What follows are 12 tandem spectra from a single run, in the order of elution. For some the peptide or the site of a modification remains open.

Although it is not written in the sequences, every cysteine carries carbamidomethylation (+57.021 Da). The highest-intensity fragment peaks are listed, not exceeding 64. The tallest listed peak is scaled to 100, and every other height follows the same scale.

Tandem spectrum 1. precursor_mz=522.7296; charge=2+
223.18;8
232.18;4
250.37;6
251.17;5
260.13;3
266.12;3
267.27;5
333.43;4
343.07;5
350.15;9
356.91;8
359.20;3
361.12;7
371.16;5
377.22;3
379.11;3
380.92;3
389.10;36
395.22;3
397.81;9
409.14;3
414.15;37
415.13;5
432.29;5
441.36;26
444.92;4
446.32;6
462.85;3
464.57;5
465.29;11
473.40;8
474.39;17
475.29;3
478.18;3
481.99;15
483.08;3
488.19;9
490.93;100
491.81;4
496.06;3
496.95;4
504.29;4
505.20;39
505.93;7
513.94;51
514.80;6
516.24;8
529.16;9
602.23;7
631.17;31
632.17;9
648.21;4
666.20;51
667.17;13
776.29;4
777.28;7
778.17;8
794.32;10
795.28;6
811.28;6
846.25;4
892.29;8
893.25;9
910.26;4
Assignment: YSQHDM(ox)NK(+6)
ID confidence: 99%
Chemical formula: C36[13C]6H63N13O16S
Neutral mass: 1043.445 Da
Peak assignments: b3-H2O (361.12), b3 (379.11), y6++ (397.81), y3 (414.15), y3 isotope (415.13), y7++ (441.36), a4 (488.19), precursor-H2O++ (513.94), b4 (516.24), y4 (529.16), b5 (631.17), b5 isotope (632.17), y5-H2O (648.21), y5 (666.20), y5 isotope (667.17), y6-H2O (776.29), y6-NH3 (777.28), b6 (778.17), y6 (794.32), y6 isotope (795.28), b7 (892.29)

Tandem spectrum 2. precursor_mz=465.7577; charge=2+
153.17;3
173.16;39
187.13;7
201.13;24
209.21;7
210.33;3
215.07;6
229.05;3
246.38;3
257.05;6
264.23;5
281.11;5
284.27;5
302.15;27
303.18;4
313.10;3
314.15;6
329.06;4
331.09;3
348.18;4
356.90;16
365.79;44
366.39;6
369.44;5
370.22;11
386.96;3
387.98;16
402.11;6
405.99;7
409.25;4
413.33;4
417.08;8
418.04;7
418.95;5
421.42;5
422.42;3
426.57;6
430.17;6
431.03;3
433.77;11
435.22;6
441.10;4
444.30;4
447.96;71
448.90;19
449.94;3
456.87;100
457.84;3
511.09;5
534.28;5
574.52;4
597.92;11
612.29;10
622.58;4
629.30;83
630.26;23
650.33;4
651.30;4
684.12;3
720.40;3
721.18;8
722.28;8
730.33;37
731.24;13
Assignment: SLTPNHQK(+6)
ID confidence: 99%
Chemical formula: C33[13C]6H65N13O13
Neutral mass: 929.501 Da
Peak assignments: y1 (153.17), a2 (173.16), b2 (201.13), y2 (281.11), b3 (302.15), y6-H2O++ (356.90), y6++ (365.79), precursor-H2O++ (456.87), y5-NH3 (612.29), y5 (629.30), y5 isotope (630.26), b6 (650.33), y6 (730.33), y6 isotope (731.24)

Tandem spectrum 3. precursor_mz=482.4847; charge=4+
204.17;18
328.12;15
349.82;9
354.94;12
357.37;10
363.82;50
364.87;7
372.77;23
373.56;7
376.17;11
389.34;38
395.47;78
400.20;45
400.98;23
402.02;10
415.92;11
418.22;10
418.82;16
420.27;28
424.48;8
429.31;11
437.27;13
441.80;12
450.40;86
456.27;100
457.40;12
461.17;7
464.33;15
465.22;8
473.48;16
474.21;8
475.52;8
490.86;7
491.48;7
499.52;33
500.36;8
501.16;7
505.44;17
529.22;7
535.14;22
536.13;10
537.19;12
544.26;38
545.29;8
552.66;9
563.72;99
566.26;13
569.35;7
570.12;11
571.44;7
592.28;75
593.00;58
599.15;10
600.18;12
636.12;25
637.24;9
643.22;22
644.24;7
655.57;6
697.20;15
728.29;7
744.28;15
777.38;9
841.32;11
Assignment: GERGEAGSP(ox)GIP(ox)GPKGEDGK
ID confidence: 55%
Alternatives: GERGEAGSP(ox)GIPGP(ox)KGEDGK (15%)
These differ only in where the modification sits.
Neutral mass: 1925.910 Da
Peak assignments (top candidate): y2 (204.17), b8++ (372.77), y12+++ (395.47), b4 (400.20), y13+++ (424.48), b9++ (429.31), y5 or b11-H2O++ (505.44), b5 (529.22), y12++ (592.28), b13++ (599.15), b6 (600.18), y13++ (636.12), y14-H2O++ (655.57), b8 (744.28)

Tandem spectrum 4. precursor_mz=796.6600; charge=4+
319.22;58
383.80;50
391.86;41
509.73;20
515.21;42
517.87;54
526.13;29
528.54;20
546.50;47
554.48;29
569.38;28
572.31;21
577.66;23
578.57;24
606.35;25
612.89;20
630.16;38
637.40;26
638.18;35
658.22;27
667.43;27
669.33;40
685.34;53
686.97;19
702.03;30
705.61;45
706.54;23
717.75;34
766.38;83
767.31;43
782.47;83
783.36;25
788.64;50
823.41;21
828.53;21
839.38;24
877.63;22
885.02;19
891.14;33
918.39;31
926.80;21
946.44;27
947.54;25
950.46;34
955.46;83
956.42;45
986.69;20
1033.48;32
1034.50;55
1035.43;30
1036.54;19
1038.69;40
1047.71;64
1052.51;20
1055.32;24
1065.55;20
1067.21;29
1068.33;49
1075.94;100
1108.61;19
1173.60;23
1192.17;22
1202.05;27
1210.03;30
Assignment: GTKGP(ox)KGENGIVGPTGSVGAAGPSGPNGPPGPVGSR
ID confidence: 30%
Neutral mass: 3182.611 Da
Peak assignments: y3 (319.22), y8++ (383.80), y5 (515.21), y11++ (517.87), b11++ (528.54), y12++ (546.50), y6 (572.31), b13++ (606.35), y7 (669.33), b15++ (705.61), y8 (766.38), y8 isotope (767.31), y9 (823.41), b29+++ (839.38), b20++ (891.14), b21++ (926.80), b22-NH3++ or b22-H2O++ (946.44), b22++ (955.46), y11 (1034.50), y11 isotope (1035.43), b25++ (1075.94), b28++ (1210.03)

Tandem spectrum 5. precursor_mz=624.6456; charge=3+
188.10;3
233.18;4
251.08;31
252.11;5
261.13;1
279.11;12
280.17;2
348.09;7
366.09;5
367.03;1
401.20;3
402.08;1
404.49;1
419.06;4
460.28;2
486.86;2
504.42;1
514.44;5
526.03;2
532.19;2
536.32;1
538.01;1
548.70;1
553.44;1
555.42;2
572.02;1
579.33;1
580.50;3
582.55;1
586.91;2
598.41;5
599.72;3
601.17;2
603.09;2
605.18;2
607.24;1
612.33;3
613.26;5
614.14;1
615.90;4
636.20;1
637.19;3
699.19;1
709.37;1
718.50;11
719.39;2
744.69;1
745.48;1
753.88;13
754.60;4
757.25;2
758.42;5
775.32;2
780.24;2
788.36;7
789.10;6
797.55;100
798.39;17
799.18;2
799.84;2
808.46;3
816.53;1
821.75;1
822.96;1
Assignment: DYSAYYHTIEDLK(+6)NK(+6)
ID confidence: 99%
Chemical formula: C72[13C]12H122N20O28
Neutral mass: 1870.915 Da
Peak assignments: a2 (251.08), b2 (279.11), b3-H2O (348.09), b3 (366.09), b3 isotope (367.03), y3 (401.20), y8++ (486.86), y4 (514.44), y9++ (555.42), y5-NH3 (612.33), y11++ (718.50), y12++ (753.88), y6 (758.42), y13++ (797.55)

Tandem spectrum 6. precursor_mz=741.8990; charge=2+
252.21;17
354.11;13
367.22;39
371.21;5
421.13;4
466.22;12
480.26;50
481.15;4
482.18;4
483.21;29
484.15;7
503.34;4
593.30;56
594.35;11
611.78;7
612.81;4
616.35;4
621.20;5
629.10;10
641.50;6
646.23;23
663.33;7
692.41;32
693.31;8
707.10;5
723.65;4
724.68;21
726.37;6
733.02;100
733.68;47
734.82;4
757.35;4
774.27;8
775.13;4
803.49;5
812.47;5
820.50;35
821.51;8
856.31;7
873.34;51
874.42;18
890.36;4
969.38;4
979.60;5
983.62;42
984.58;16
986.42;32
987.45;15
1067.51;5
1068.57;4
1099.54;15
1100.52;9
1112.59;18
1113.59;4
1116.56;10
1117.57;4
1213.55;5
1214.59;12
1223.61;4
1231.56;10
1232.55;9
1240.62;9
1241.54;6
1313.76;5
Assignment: QNQEYQVLLDVK(+6)
ID confidence: 99%
Chemical formula: C59[13C]6H105N17O22
Neutral mass: 1481.783 Da
Peak assignments: y2 (252.21), b3-NH3 (354.11), y3 (367.22), b3 (371.21), y4 (480.26), y4 isotope (481.15), b4-NH3 or y8-H2O++ (483.21), y5 (593.30), y5 isotope (594.35), b5-NH3 (646.23), b5 (663.33), y6 (692.41), y6 isotope (693.31), precursor-H2O++ (733.02), precursor-NH3++ (733.68), b6-NH3 (774.27), b6-NH3 isotope (775.13), y7-NH3 (803.49), y7 (820.50), y7 isotope (821.51), b7-NH3 (873.34), b7-NH3 isotope (874.42), b7 (890.36), y8 (983.62), y8 isotope (984.58), b8-NH3 (986.42), b8-NH3 isotope (987.45), b9-NH3 (1099.54), b9-NH3 isotope (1100.52), y9 (1112.59), y9 isotope (1113.59), b9 (1116.56), b9 isotope (1117.57), b10-H2O (1213.55), b10-NH3 (1214.59), y10-NH3 (1223.61), b10 (1231.56), b10 isotope (1232.55), y10 (1240.62), y10 isotope (1241.54)

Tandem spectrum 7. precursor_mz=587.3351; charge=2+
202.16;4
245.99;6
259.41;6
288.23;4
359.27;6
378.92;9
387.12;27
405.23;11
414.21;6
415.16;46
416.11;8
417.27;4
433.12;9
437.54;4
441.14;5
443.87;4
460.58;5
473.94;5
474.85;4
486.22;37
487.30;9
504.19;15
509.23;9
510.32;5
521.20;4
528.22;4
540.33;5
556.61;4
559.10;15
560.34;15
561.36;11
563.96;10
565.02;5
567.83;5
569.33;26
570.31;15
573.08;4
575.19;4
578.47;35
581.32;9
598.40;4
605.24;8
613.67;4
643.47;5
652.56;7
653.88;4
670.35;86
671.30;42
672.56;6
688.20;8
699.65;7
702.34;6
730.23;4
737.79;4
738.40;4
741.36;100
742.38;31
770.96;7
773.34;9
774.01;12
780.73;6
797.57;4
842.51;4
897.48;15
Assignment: Q(deam)FGVAPLTIAR
ID confidence: 98%
Chemical formula: C54H88N14O15
Neutral mass: 1172.656 Da
Peak assignments: y3 (359.27), a4 (405.23), b4-H2O (415.16), b4 (433.12), b5-H2O (486.22), b5-H2O isotope (487.30), b5 (504.19), precursor-H2O++ (578.47), y6 (670.35), y6 isotope (671.30), y7 (741.36), y7 isotope (742.38), y9 (897.48)

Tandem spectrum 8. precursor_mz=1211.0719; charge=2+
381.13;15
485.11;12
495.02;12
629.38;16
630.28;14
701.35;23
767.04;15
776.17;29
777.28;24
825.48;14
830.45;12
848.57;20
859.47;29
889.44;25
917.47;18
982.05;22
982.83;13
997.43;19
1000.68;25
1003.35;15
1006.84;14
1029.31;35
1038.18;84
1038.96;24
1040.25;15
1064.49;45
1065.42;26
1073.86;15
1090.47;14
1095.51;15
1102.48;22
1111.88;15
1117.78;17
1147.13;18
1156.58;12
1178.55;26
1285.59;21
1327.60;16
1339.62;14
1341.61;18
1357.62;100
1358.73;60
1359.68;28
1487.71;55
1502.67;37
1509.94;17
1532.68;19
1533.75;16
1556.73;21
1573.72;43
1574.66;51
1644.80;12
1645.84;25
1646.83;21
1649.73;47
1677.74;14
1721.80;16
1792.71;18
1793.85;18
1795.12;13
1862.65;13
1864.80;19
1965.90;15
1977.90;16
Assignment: AFGAPGEAFSEPEEILFANSM(ox)GK(+6)
ID confidence: 99%
Chemical formula: C102[13C]6H159N25O36S
Neutral mass: 2420.129 Da
Peak assignments: y6 (629.38), b7 (630.28), b8 (701.35), b9-H2O (830.45), y8 (889.44), b10-H2O (917.47), y19++ (1038.18), b11 (1064.49), b11 isotope (1065.42), y21++ (1102.48), y12-H2O (1339.62), y12 (1357.62), y12 isotope (1358.73), b15 (1532.68), b15 isotope (1533.75), y14-NH3 (1556.73), y14 (1573.72), y14 isotope (1574.66), b16 (1645.84), b16 isotope (1646.83), b17 (1792.71), b17 isotope (1793.85), y18 or b19 (1977.90)

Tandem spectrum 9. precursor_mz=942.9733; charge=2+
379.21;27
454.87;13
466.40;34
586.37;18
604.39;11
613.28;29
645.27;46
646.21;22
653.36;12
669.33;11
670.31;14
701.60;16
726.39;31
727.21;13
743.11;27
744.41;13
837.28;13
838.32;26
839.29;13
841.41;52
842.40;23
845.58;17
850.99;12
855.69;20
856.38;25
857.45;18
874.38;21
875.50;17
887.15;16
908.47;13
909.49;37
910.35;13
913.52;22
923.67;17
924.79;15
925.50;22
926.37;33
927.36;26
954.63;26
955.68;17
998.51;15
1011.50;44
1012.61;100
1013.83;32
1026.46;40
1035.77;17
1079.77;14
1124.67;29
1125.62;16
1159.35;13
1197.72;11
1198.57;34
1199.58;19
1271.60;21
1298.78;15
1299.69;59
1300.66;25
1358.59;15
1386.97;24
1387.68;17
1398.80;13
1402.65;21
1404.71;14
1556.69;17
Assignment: EQLQDM(ox)LGIDLFSPEK(+6)
ID confidence: 45%
Alternatives: EQLQDM(ox)GLIDLFSPEK(+6) (30%)
The peaks leave doubt about the order of one residue pair.
Neutral mass: 1883.932 Da
Peak assignments (top candidate): y3 (379.21), y4 (466.40), y5 (613.28), y6 (726.39), y6 isotope (727.21), y7 (841.41), y7 isotope (842.40), b7-H2O (856.38), b7-H2O isotope (857.45), b7 (874.38), y8 (954.63), y8 isotope (955.68), y9 (1011.50), b9-H2O (1026.46), y10 (1124.67), y10 isotope (1125.62), y11 (1271.60), b12-NH3 (1402.65)

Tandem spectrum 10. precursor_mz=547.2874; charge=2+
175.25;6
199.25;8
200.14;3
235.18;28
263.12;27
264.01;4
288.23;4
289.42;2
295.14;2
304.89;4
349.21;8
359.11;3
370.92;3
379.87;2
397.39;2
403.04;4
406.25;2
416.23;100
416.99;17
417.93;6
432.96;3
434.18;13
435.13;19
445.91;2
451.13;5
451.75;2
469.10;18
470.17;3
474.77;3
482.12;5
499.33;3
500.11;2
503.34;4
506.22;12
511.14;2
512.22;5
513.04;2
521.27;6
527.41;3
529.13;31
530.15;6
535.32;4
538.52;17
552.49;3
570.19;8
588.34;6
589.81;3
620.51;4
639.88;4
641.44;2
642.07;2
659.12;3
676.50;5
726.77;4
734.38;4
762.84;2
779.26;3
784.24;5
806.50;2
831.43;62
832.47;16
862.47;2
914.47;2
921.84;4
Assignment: DFPN(deam)LAFIR
ID confidence: 90%
Chemical formula: C52H76N12O14
Neutral mass: 1092.560 Da
Peak assignments: y1 (175.25), a2 (235.18), b2 (263.12), y2 (288.23), y7++ (416.23), y3 (435.13), y4 (506.22), precursor-H2O++ (538.52), b5-H2O (570.19), b5 (588.34), y6 (734.38), b7 (806.50), y7 (831.43), y7 isotope (832.47)

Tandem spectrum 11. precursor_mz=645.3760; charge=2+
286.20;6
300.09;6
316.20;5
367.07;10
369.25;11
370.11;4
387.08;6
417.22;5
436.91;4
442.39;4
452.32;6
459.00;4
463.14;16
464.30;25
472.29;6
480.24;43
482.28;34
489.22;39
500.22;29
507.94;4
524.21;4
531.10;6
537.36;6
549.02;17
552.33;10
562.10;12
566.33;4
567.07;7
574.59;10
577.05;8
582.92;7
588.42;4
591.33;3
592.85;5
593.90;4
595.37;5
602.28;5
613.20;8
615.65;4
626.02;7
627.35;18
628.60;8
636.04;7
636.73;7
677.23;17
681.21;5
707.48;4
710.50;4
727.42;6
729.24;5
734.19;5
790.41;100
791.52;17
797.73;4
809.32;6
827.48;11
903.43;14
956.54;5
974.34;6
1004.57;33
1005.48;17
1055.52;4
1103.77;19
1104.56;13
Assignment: SVVTIIDVFYK(+6)
ID confidence: 99%
Chemical formula: C56[13C]6H98N12O17
Neutral mass: 1288.737 Da
Peak assignments: b3 (286.20), y2 (316.20), b4-H2O (369.25), b4 (387.08), y7++ (452.32), y3 (463.14), b5-H2O (482.28), b5 (500.22), y9++ (552.33), y4 (562.10), b6-H2O (595.37), b6 (613.20), y5 (677.23), y6 (790.41), y6 isotope (791.52), b8-H2O (809.32), b8 (827.48), y7 (903.43), b9-H2O (956.54), b9 (974.34), y8 (1004.57), y8 isotope (1005.48), y9 (1103.77)

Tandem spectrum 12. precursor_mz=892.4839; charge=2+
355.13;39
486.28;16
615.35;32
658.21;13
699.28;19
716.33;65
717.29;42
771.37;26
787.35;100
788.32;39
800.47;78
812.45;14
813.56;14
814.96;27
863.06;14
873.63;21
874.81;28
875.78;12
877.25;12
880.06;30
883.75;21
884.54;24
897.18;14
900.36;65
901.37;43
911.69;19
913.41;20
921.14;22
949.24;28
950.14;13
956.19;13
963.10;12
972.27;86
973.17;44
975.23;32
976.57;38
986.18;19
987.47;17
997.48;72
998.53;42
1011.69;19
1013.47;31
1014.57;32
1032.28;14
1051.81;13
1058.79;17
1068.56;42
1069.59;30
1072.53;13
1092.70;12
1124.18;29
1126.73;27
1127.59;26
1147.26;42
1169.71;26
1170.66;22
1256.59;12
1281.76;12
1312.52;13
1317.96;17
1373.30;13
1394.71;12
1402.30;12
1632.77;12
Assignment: GQPFEVLLIATEEGFK(+6)
ID confidence: 90%
Chemical formula: C77[13C]6H128N18O25
Neutral mass: 1782.953 Da
Peak assignments: y4 (486.28), y5 (615.35), b6 (658.21), y6-NH3 (699.28), y6 (716.33), b7 (771.37), y7 (787.35), y7 isotope (788.32), precursor-H2O++ (883.75), y8 (900.36), y8 isotope (901.37), b9 (997.48), b9 isotope (998.53), y9 (1013.47), b10 (1068.56), b10 isotope (1069.59), y10 (1126.73), b11 (1169.71), b11 isotope (1170.66)

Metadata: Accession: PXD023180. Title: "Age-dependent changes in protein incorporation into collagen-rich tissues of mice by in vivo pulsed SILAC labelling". Sample organism: Mus musculus. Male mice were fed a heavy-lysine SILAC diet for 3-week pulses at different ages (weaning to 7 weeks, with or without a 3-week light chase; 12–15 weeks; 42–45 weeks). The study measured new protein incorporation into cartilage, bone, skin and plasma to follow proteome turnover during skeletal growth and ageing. Experimental condition: treatment: pulsed SILAC heavy lysine diet. The sample was digested using trypsin. Fragmentation was done with CID. Fragment m/z values are accurate only to about 0.5.